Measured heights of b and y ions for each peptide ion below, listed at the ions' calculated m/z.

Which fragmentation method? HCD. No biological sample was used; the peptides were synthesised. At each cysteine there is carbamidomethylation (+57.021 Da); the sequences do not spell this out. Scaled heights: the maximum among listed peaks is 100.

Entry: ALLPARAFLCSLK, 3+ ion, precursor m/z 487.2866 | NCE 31
147.113=7 <y1>
185.128=22 <b2>
260.197=3 <y2>
298.213=2 <b3>
347.224=3 <b7(2+)>
347.229=3 <y3>
497.779=1 <y8(2+)>
507.260=2 <y4>
533.297=3 <y9(2+)>
581.824=100 <y10(2+)>
620.344=1 <y5>
638.366=53 <y11(2+)>
694.908=4 <y12(2+)>
767.412=1 <y6>
838.449=1 <y7>
1065.587=1 <y9>
1162.640=1 <y10>

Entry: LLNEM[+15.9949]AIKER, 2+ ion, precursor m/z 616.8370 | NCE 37
175.119=55 <y1>
227.175=56 <b2>
304.162=32 <y2>
341.218=20 <b3>
382.210=12 <y6(2+)>
432.257=63 <y3>
446.731=11 <y7(2+)>
470.261=7 <b4>
503.753=43 <y8(2+)>
545.341=45 <y4>
560.295=27 <y9(2+)>
616.378=100 <y5>
688.333=3 <b6>
763.413=32 <y6>
801.417=2 <b7>
892.456=28 <y7>
1006.499=55 <y8>
1119.583=5 <y9>

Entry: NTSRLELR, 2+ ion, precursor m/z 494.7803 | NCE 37
175.119=63 <y1>
216.098=14 <b2>
265.668=1 <y4(2+)>
288.203=100 <y2>
303.130=1 <b3>
343.719=3 <y5(2+)>
387.235=6 <y6(2+)>
417.246=16 <y3>
437.759=4 <y7(2+)>
459.231=12 <b4>
530.330=27 <y4>
572.315=6 <b5>
701.358=64 <b6>
773.463=1 <y6>
814.442=11 <b7>

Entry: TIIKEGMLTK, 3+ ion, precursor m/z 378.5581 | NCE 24
147.113=23 <y1>
215.139=24 <b2>
248.160=10 <y2>
361.245=8 <y3>
403.726=49 <y7(2+)>
460.268=100 <y8(2+)>
516.810=22 <y9(2+)>
549.307=14 <y5>
678.349=76 <y6>
773.423=2 <b7>
806.444=35 <y7>

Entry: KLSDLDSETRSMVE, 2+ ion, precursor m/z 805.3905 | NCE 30
148.060=45 <y1>
242.186=39 <b2>
329.218=14 <b3>
444.245=34 <b4>
557.329=18 <b5>
573.293=13 <b10(2+)>
672.356=34 <b6>
682.330=64 <b12(2+)>
722.350=47 <y6>
731.864=91 <b13(2+)>
888.431=19 <b8>
938.425=93 <y8>
1053.452=71 <y9>
1166.536=62 <y10>
1281.563=23 <y11>
1368.595=100 <y12>
1481.679=41 <y13>

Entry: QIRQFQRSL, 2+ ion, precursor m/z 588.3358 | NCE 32
132.102=15 <y1>
219.134=36 <y2>
242.150=16 <b2>
375.235=29 <y3>
398.251=31 <b3>
467.764=15 <y7(2+)>
479.272=74 <b7(2+)>
503.294=27 <y4>
522.789=100 <b8(2+)>
524.307=13 <y8(2+)>
650.362=60 <y5>
673.378=26 <b5>
778.421=84 <y6>
801.437=53 <b6>

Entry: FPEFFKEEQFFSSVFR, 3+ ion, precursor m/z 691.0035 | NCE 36
175.119=24 <y1>
245.128=18 <b2>
322.187=11 <y2>
374.171=39 <b3>
421.256=8 <y3>
463.226=3 <b7(2+)>
508.288=28 <y4>
521.239=14 <b4>
591.777=2 <b9(2+)>
595.320=100 <y5>
668.308=4 <b5>
702.351=15 <y11(2+)>
742.388=90 <y6>
849.420=4 <y13(2+)>
889.457=62 <y7>
913.941=8 <y14(2+)>
1017.515=21 <y8>
1146.558=23 <y9>
1182.547=3 <b9>
1275.600=35 <y10>
1403.695=7 <y11>

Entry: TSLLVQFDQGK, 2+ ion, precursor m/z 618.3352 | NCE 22
147.113=2 <y1>
189.087=15 <b2>
204.134=9 <y2>
302.171=41 <b3>
332.193=8 <y3>
411.211=3 <y7(2+)>
415.255=49 <b4>
447.220=15 <y4>
467.753=4 <y8(2+)>
514.324=28 <b5>
524.295=32 <y9(2+)>
567.811=5 <y10(2+)>
594.288=32 <y5>
642.382=9 <b6>
722.347=83 <y6>
789.451=5 <b7>
821.415=100 <y7>
904.477=3 <b8>
934.499=51 <y8>
1032.536=3 <b9>
1047.583=19 <y9>
1089.557=1 <b10>
1134.615=1 <y10>

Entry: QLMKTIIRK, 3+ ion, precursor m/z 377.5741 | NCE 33
147.113=16 <y1>
208.653=2 <y3(2+)>
242.150=2 <b2>
251.146=1 <b4(2+)>
265.195=4 <y4(2+)>
303.214=19 <y2>
315.719=6 <y5(2+)>
358.212=1 <b6(2+)>
379.766=10 <y6(2+)>
416.298=100 <y3>
445.286=8 <y7(2+)>
492.805=3 <b8(2+)>
501.285=1 <b4>
501.828=2 <y8(2+)>
529.382=52 <y4>
602.333=1 <b5>
630.430=80 <y5>
758.525=15 <y6>
889.565=2 <y7>

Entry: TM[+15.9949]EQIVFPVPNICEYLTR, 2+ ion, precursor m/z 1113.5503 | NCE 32
175.119=5 <y1>
249.090=19 <b2>
276.167=2 <y2>
378.133=14 <b3>
389.251=1 <y3>
506.192=41 <b4>
552.314=5 <y4>
583.287=4 <y9(2+)>
619.276=31 <b5>
681.348=3 <y11(2+)>
681.357=3 <y5>
718.344=18 <b6>
754.882=4 <y12(2+)>
841.387=4 <y6>
865.412=10 <b7>
954.471=2 <y7>
962.465=1 <b8>
1061.534=3 <b9>
1165.567=51 <y9>
1264.635=3 <y10>
1361.688=100 <y11>
1508.757=41 <y12>
1607.825=17 <y13>
1720.909=1 <y14>

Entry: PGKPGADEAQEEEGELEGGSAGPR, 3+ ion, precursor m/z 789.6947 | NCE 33
155.081=7 <b2>
175.119=8 <y1>
272.172=6 <y2>
283.176=40 <b3>
312.161=10 <b7(2+)>
329.193=15 <y3>
376.682=2 <b8(2+)>
400.230=10 <y4>
412.201=5 <b9(2+)>
422.220=3 <y9(2+)>
476.230=10 <b10(2+)>
487.262=6 <y5>
508.288=6 <b6>
540.751=8 <b11(2+)>
544.284=16 <y6>
601.305=100 <y7>
605.273=12 <b12(2+)>
623.315=9 <b7>
669.794=8 <b13(2+)>
698.305=8 <b14(2+)>
730.348=92 <y8>
752.357=11 <b8>
762.826=11 <b15(2+)>
823.394=17 <b9>
843.432=51 <y9>
951.453=12 <b10>
972.474=12 <y10>
1029.496=38 <y11>
1080.496=8 <b11>
1158.539=18 <y12>
1209.538=6 <b12>
1287.581=10 <y13>
1338.581=3 <b13>
1395.602=4 <b14>
1416.624=6 <y14>
1524.645=4 <b15>